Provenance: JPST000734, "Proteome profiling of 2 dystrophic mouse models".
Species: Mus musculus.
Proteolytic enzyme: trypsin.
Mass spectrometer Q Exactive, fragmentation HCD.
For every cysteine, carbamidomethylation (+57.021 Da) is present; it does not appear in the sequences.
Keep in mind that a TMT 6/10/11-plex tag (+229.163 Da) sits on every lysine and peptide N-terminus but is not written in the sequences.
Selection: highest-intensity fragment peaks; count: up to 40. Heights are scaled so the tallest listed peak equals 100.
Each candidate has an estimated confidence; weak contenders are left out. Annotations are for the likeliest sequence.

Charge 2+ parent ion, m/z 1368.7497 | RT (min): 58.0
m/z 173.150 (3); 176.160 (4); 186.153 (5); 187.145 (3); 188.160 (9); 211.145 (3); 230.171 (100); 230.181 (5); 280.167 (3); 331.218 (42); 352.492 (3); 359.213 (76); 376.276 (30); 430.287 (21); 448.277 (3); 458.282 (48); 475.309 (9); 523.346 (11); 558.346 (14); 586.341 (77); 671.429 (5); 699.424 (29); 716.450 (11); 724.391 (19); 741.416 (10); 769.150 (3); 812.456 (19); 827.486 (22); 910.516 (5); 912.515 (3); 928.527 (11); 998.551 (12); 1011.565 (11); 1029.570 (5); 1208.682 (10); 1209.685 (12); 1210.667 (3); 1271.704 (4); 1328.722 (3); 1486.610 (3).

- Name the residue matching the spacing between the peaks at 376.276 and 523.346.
  The match is phenylalanine (F): gap 147.070, residue mass 147.068.

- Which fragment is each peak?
  376.276 (y1), 523.346 (y2), 741.416 (y3), 812.456 (y4), 998.551 (y6), 1208.682 (y8), 359.213 (b1), 458.282 (b2), 586.341 (b3), 699.424 (b4), 827.486 (b5), 928.527 (b6), 1029.570 (b7), 1271.704 (b9), 1328.722 (b10), 724.391 (y3-NH3), 910.516 (b6-H2O), 1011.565 (b7-H2O), 331.218 (a1), 430.287 (a2), 558.346 (a3), 671.429 (a4), 211.145 (internal PI), 230.171 (intact tag), 1209.685 (y8 iso1)

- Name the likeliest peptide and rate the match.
  EVQLQTTIEGAEPISVAW(+31.99)FK (highly likely, 90%)

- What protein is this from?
  Titin (Ttn, A2ASS6), residues 8396 to 8415.

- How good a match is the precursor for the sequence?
  The calculated m/z comes out at 1368.7466, for an error of +2.2 ppm.